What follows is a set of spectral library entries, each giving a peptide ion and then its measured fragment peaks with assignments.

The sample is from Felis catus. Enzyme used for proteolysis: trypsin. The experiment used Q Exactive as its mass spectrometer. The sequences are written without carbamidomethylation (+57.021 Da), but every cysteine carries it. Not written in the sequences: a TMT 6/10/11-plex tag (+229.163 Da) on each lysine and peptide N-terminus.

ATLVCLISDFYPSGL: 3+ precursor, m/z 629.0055
[120.081, 67.7] imm F
[132.102, 24.7] y1
[133.043, 61.3] imm C(cam)
[136.076, 34.0] imm Y
[143.118, 9.4]
[157.097, 26.7] int(PS-CO)
[167.082, 7.0] int(PS-H2O)
[183.114, 4.7]
[185.092, 35.4] int(PS)
[189.123, 17.0] y2
[223.063, 6.6]
[224.102, 8.1] int(PSG-H2O)
[230.170, 16.2] whole tag
[235.106, 4.7]
[242.114, 4.9] int(PSG)
[246.125, 5.0]
[276.154, 18.3] y3
[283.143, 7.1]
[285.011, 4.9]
[286.140, 6.3]
[299.061, 4.8]
[301.206, 6.3] b1
[307.707, 5.1]
[342.219, 28.0]
[350.134, 9.6] int(SDF)
[355.069, 9.4]
[355.198, 7.8] y4-H2O
[358.225, 4.9]
[359.029, 5.1]
[373.208, 66.5] y4
[387.719, 7.4]
[402.255, 38.3] b2
[473.327, 5.8]
[487.342, 7.6] a3
[500.805, 5.6]
[515.270, 5.5]
[515.340, 100.0] b3
[614.409, 96.1] b4
[683.430, 35.8]
[746.444, 7.2] a5
[774.436, 86.0] b5
[887.520, 42.3] b6
[888.511, 7.7]
[1202.643, 6.5]
Posterior probability: 0.99